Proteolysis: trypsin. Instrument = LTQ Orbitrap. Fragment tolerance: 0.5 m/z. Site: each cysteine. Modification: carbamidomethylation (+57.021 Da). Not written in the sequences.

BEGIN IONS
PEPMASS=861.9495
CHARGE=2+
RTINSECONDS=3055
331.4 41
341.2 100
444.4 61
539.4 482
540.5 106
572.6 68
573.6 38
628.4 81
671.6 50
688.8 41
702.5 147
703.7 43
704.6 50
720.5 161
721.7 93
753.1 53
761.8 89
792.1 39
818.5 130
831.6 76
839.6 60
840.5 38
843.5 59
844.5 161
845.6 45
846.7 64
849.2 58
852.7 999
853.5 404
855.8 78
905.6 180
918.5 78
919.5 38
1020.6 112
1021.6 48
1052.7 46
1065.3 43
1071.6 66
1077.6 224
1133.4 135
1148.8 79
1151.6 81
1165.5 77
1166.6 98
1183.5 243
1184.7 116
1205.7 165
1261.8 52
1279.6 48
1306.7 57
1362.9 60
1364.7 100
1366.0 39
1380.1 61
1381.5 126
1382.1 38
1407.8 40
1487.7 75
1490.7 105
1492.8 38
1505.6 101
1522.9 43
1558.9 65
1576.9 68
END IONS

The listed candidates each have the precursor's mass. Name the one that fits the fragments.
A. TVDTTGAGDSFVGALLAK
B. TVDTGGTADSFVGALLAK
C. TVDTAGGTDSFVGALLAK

TVDTTGAGDSFVGALLAK, listed as A. Compare the matched b and y ions: 22 for A, 18 for B and 18 for C.

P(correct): 99%
What each peak is:
y3 331.4
y4 444.4
y7 671.6
y8 818.5
y9 905.6
y10 1020.6
y11 1077.6
y11++ 539.4
y12 1148.8
y13 1205.7
y14 1306.7
y15 1407.8
y15++ 704.6
y16 1522.9
y16++ 761.8
b12 1151.6
b14 1279.6
b17 1576.9
b7-H2O 628.4
b12-H2O 1133.4
b16-H2O 1487.7
b17-H2O 1558.9
a15 1364.7
precursor-H2O++ 852.7
y10 isotope 1021.6